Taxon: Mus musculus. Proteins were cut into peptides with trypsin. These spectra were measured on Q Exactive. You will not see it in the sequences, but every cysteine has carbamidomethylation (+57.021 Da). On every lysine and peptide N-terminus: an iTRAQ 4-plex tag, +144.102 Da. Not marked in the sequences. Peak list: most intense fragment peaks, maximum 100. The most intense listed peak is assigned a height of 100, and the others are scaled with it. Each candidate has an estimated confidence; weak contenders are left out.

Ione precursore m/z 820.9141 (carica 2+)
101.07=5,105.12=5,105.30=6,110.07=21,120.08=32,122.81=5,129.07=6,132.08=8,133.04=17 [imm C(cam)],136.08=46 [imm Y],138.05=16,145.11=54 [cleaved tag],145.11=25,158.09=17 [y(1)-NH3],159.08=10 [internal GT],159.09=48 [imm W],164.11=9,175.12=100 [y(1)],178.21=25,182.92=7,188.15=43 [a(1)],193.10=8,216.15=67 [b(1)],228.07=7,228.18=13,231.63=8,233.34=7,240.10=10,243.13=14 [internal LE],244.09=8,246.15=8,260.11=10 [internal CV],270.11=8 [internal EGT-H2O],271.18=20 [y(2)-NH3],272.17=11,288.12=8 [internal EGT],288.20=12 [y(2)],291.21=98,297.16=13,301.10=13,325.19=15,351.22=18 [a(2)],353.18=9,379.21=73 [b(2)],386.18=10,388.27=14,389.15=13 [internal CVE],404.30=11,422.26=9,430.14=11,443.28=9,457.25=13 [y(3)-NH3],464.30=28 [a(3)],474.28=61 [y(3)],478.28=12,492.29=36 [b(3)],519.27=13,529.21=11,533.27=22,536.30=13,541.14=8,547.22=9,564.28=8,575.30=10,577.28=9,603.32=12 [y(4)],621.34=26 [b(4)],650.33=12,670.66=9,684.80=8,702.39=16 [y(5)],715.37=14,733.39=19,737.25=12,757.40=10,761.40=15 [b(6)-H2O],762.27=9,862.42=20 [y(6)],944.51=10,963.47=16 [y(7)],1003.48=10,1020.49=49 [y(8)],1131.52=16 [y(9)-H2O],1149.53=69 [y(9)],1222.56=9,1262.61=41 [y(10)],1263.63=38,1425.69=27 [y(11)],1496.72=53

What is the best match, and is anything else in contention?
AYLEGTCVEWLR (prob. 0.99)